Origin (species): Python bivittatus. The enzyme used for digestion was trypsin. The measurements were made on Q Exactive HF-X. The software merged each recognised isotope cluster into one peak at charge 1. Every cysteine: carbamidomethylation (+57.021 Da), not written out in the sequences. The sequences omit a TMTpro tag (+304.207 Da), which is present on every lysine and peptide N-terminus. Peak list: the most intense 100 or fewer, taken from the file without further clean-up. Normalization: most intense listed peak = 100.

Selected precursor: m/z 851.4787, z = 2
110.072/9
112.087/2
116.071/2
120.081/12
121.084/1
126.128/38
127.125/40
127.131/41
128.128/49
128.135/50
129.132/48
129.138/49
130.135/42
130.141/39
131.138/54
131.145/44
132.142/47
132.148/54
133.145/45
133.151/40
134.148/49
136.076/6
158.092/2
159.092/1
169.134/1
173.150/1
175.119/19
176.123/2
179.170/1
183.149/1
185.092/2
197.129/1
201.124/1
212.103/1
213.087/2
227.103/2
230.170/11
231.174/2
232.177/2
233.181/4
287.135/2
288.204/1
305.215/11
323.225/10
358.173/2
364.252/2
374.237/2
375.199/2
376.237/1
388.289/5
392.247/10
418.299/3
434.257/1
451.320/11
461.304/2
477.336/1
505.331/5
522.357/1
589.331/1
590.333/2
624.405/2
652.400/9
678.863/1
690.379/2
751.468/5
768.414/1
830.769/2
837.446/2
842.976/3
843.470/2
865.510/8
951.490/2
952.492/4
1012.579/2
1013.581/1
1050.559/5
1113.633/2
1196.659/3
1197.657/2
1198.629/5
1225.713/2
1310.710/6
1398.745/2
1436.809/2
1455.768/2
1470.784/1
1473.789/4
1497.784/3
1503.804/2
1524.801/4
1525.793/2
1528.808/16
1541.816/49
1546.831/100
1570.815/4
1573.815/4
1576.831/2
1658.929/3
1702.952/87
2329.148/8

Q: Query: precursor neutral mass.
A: 1700.943 Da, where the mass equals 2 times (m/z − 1.00728).

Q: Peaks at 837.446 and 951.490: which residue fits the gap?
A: Gap: 114.044 | Match: asparagine (N) | Residue mass: 114.043

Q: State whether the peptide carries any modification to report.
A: No, none to report.

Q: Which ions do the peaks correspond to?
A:
112.087 immonium R-NH3
120.081 immonium F
121.084 immonium F iso1
126.128 tag reporter
127.125 tag reporter
127.131 tag reporter
128.128 tag reporter
128.135 tag reporter
129.132 tag reporter
129.138 tag reporter
130.135 tag reporter
130.141 tag reporter
131.138 tag reporter
131.145 tag reporter
132.142 tag reporter
132.148 tag reporter
133.145 tag reporter
133.151 tag reporter
134.148 tag reporter
158.092 y1-NH3
175.119 y1
176.123 y1 iso1
287.135 y2-NH3
305.215 tag ion
358.173 y3-NH3
364.252 a1
375.199 y3
392.247 b1
477.336 a2
505.331 b2
589.331 y5
624.405 a3
652.400 b3
690.379 y6
751.468 b4
837.446 y7
865.510 b5
951.490 y8
1012.579 b6
1013.581 b6 iso1
1050.559 y9
1113.633 b7
1196.659 b8-H2O
1197.657 b8-H2O iso1
1310.710 y11

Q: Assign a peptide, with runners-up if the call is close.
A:
1. SLFVNFTTLAER (0.99)

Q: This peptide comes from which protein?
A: Protein furry homolog isoform X1 (FRY, A0A9F5MNW1), residues 112 to 123.

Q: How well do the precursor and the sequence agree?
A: Calculated m/z 851.4784 implies an error of +0.4 ppm.